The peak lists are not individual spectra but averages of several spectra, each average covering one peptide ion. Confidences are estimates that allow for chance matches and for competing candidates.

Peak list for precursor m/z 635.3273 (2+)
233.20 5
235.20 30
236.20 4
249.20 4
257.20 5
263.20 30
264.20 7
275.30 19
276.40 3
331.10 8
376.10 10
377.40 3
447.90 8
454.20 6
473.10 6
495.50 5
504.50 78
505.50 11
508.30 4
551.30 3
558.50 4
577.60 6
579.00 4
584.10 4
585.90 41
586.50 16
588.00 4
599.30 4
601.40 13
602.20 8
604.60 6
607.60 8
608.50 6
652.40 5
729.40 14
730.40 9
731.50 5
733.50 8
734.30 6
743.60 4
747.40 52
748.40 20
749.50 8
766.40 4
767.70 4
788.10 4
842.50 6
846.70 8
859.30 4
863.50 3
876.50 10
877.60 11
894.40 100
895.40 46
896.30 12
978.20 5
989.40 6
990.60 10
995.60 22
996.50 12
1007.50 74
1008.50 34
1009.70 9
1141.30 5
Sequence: VYIFENGGDKK
Confidence: high
Monoisotopic mass: 1268.6401 Da
Share of listed intensity explained: 71%
Cleavages seen: 7 of 10
From protein: Polyphosphate kinase (ppk, P0A7B1)
Protein positions: 595-605
Protein's organism: Escherichia coli
Peak labels: 235.20 a2; 257.20 y2-H2O; 263.20 b2; 275.30 y2; 376.10 b3; 447.90 y8++; 504.50 y5 or y9++; 585.90 y10++; 601.40 y6-NH3; 652.40 b5; 729.40 y7-H2O; 730.40 y7-H2O M+1; 747.40 y7; 766.40 b6; 863.50 b8-NH3; 876.50 y8-H2O; 894.40 y8; 895.40 y8 M+1; 989.40 y9-H2O; 990.60 y9-NH3; 995.60 b9; 996.50 b9 M+1; 1007.50 y9; 1008.50 y9 M+1

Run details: Taxonomy: Escherichia coli. Fragmentation: CID. Low-resolution MS/MS; allow 0.5 m/z on fragment masses.